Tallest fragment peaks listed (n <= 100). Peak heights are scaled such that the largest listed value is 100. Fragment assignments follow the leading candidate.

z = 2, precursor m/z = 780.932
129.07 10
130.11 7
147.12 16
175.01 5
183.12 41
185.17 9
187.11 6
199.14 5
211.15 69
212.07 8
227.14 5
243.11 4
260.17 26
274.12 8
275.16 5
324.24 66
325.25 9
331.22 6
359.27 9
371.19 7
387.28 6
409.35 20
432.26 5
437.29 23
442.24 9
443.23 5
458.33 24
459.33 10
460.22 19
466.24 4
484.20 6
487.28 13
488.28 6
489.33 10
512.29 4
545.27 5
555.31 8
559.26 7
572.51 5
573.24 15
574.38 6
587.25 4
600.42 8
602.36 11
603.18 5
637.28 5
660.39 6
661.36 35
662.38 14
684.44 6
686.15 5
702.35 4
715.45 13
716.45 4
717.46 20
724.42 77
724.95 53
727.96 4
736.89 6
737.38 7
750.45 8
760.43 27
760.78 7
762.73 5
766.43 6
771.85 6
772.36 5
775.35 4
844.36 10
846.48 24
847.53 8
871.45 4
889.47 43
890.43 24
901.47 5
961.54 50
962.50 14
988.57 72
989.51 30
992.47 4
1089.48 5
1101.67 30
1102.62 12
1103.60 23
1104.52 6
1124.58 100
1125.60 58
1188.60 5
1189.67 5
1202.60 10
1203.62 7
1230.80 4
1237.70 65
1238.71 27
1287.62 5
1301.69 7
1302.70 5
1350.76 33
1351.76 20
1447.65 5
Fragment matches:
| m/z | ion |
|---|---|
| 147.12 | y1+ |
| 260.17 | y2+ |
| 359.27 | y3+ |
| 458.33 | y4+ |
| 660.39 | y6+ |
| 717.46 | y7+ |
| 846.48 | y8+ |
| 961.54 | y9+ |
| 1124.58 | y10+ |
| 1237.70 | y11+ |
| 1350.76 | y12+ |
| 724.42 | y13++ |
| 211.15 | b2+ |
| 324.24 | b3+ |
| 437.29 | b4+ |
| 600.42 | b5+ |
| 715.45 | b6+ |
| 844.36 | b7+ |
| 901.47 | b8+ |
| 988.57 | b9+ |
| 1103.60 | b10+ |
| 1202.60 | b11+ |
| 1301.69 | b12+ |
| 129.07 | y1-H2O+ |
| 243.11 | y2-NH3+ |
| 555.31 | y5-H2O+ |
| 183.12 | a2+ |
| 409.35 | a4+ |
| 572.51 | a5+ |
| 716.45 | b6+ isotope |
| 847.53 | y8+ isotope |
| 962.50 | y9+ isotope |
| 989.51 | b9+ isotope |
| 1104.52 | b10+ isotope |
| 1125.60 | y10+ isotope |
| 1203.62 | b11+ isotope |
| 1238.71 | y11+ isotope |
| 1302.70 | b12+ isotope |
| 1351.76 | y12+ isotope |
ID: IPLLYDEGSDVVLK
Posterior probability: 99%
Modifications: none | Molecular formula: C72H117N15O23 | Theoretical neutral mass: 1559.8447 Da | Source protein: Type 2 DNA topoisomerase 6 subunit B (top6B, A9A3P2) | Residues: 483-496 | Order not fixed by the main ion series: none

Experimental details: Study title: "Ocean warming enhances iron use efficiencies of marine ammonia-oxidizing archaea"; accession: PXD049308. The analysed material came from Nitrosopumilus maritimus SCM1. Experimental condition: strain: SCM1; material: whole cells; medium: trace metal clean medium with 1 mM ammonia. Protease: trypsin. Acquisition instrument: Orbitrap Fusion. Low-resolution MS/MS; allow 0.5 m/z on fragment masses.